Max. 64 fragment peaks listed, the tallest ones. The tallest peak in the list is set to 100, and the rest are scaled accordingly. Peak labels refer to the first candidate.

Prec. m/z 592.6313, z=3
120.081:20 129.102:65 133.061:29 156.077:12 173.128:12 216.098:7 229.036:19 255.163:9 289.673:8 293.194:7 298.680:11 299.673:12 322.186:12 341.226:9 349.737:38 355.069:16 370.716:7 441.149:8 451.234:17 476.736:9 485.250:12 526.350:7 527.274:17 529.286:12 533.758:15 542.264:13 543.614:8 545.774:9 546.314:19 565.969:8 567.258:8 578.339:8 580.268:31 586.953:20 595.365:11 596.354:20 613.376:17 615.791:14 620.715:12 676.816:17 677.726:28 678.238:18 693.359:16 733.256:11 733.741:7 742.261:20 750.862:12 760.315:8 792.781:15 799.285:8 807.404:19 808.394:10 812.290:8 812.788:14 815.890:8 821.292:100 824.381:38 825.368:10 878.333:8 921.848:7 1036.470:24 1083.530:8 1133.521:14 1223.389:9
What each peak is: {"y2": 322.186, "y3": 451.234, "y4": 580.268, "y5": 693.359, "y6": 807.404, "y9": 1036.470, "y10": 1133.521, "y10^2": 567.258, "y11^2": 615.791, "y13^2": 750.862, "y14^2": 824.381, "b4": 546.314, "b6^2": 370.716, "b9^2": 485.250, "b10": 1083.530, "b10^2": 542.264, "y14-NH3^2": 815.890, "b4-NH3": 529.286, "b9-NH3^2": 476.736, "b10-NH3^2": 533.758, "p-NH3^3": 586.953, "imm(F)": 120.081}
Candidates, best first:
* KFRNPPGGDNLEERF (prob. 0.99)
Mods: none; Formula: C78H118N24O24; Calculated monoisotopic mass: 1774.8751 Da; Precursor error: -1.7 ppm; Matched intensity: 34%; Bonds covered: 10 of 14; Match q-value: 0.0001; Source protein: Cell cycle control protein 50A (TMEM30A, Q9NV96); Residues: 213-227; Organism: Homo sapiens; Observed mass: 1774.872 Da

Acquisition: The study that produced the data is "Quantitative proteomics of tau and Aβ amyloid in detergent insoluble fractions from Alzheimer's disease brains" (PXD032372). The sample was sourced from Homo sapiens. Proteins were subjected to digestion with Lys-N. Instrument: Orbitrap Eclipse; fragmentation: HCD.